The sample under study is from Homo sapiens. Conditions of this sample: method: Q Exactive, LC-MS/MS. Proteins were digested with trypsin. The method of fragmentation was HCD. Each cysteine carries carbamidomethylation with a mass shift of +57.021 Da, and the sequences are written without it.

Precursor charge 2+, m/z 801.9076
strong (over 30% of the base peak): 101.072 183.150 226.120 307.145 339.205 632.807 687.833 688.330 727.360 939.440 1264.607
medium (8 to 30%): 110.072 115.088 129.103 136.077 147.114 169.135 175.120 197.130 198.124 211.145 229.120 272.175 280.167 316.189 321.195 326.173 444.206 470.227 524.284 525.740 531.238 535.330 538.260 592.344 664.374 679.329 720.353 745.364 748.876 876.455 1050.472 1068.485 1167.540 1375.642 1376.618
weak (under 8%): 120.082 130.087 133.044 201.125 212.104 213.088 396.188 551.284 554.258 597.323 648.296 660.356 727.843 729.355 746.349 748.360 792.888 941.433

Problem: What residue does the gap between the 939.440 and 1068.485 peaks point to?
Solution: The difference is 129.045, which corresponds to glutamine (Q) with deamidation, residue mass 129.043.

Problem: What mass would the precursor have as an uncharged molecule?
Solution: 1601.801 Da, where the mass equals 2 times (m/z − 1.00728).

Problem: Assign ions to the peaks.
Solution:
y1 147.114
y2 307.145
y3 444.206
y4 531.238
y6 727.360
y8 939.440
y8++ 470.227
y9 1068.485
y11 1264.607
y11++ 632.807
y13++ 745.364
b2 211.145
b3 339.205
b5 535.330
b6 664.374
b8 876.455
y1-H2O 129.103
y1-NH3 130.087
y9-H2O 1050.472
y9-H2O++ 525.740
y12-NH3 1375.642
y12-H2O++ 687.833
y12-NH3++ 688.330
b3-H2O 321.195
a2 183.150
int PV-CO 169.135
int PV 197.130
int PQ-CO 198.124
int VQ[Deamidated]-CO 201.125
int PD 213.088
int PQ 226.120
int VQ[Deamidated] 229.120
int PVQ[Deamidated] 326.173
int PQPVQ[Deamidated] 551.284
immonium Q 101.072
immonium H 110.072
immonium C(cam) 133.044

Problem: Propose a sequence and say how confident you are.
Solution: LPQPVQ[Deamidated]PDPVSHCK
Confidence: 0.99

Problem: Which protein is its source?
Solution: Integrin beta-1 (ITGB1, P05556), residues 679 to 692.

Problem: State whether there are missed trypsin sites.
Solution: Zero.

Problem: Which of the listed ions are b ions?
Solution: b2, b3, b5, b6 and b8.